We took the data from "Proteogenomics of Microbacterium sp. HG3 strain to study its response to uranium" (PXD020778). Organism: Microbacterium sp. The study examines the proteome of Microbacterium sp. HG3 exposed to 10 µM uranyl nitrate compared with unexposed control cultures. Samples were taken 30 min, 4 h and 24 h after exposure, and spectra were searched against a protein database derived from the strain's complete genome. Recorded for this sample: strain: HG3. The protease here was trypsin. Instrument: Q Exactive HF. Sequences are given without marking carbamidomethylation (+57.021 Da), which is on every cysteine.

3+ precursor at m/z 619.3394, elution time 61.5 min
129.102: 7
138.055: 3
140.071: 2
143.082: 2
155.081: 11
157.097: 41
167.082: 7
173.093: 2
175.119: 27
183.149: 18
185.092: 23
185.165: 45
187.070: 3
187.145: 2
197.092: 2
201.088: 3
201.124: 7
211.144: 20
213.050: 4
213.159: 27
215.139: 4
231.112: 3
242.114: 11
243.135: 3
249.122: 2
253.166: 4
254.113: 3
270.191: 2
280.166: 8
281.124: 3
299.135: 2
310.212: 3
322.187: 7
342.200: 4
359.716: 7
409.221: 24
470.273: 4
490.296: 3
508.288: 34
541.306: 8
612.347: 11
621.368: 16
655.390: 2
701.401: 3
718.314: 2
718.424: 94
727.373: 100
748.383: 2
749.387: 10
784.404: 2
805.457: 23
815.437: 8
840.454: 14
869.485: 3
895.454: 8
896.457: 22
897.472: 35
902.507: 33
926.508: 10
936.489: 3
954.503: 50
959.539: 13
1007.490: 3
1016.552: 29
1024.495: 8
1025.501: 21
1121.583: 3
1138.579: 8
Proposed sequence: LRAEAADLGGPSPLVSFR, probability 99%
Molecular formula: C82H134N24O25
Calculated monoisotopic mass: 1854.9952 Da
Precursor error: +0.6 ppm
Intensity explained: 77%
Bond coverage: 15 of 17
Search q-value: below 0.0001
Precursor neutral mass: 1854.996 Da
Order taken from the database: L1-R2, A3-E4
Annotation: 143.082 internal AA | 155.081 internal GP | 157.097 internal PS-28 | 167.082 internal PS-18 | 173.093 internal AE-28 | 175.119 y1 | 183.149 internal PL-28 | 185.092 internal PS | 187.070 internal AD | 201.088 internal AE | 211.144 internal PL | 242.114 internal GPS | 253.166 b2-17 | 270.191 b2 | 299.135 internal GGPS | 310.212 internal PLV | 322.187 y2 | 359.716 y6^2+ | 409.221 y3 | 470.273 b4 | 508.288 y4 | 541.306 b5 | 612.347 b6 | 621.368 y5 | 701.401 y6-17 | 718.424 y6 | 727.373 b7 | 749.387 y15-18^2+ | 805.457 y7 | 840.454 b8 | 869.485 a9 | 897.472 b9 | 902.507 y8 | 926.508 a10 | 936.489 b10-18 | 954.503 b10 | 959.539 y9 | 1016.552 y10 | 1138.579 b12
Another precursor seems to contribute: VLEFEETLTR (2+, m/z 618.83): 213.159 b2 | 342.200 b3 | 490.296 y4 | 748.383 y6 | 895.454 y7 | 1024.495 y8